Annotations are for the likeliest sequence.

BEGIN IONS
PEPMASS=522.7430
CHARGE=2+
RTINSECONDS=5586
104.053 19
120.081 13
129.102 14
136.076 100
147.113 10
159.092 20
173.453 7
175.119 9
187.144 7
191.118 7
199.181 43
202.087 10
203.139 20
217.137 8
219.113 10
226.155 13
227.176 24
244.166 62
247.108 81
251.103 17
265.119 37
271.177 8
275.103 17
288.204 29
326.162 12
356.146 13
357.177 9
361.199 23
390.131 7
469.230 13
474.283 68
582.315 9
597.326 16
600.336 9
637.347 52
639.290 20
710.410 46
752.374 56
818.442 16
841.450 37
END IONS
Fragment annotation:
288.204  y2 +RL
474.283  y3 +W
637.347  y4 +Y
752.374  y5 +D
271.177  y2-17
275.103  b2-18
390.131  b3-18
265.119  a2
136.076  immonium Y
159.092  immonium W
First choice: EYDYWRL (firm)
Mods: none
Calculated mass: 1043.4712 Da
Precursor mass error: +0.2 ppm
Source protein: Nucleotide sugar dehydrogenase (wbtE, D5RFH2)
Location: 426-432
Organism: Fusobacterium nucleatum
Observed mass: 1043.471 Da
Order taken from the database: E1-Y2, R6-L7

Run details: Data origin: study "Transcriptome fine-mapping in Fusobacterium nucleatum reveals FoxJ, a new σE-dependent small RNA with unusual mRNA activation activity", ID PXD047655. The sample analysed here came from Fusobacterium nucleatum subsp. nucleatum ATCC 23726. Sample conditions: strain: ATCC 23726; material: cells; genome: NZ_CP028109.1. Proteins were proteolysed with trypsin. Measured on Orbitrap Fusion (HCD).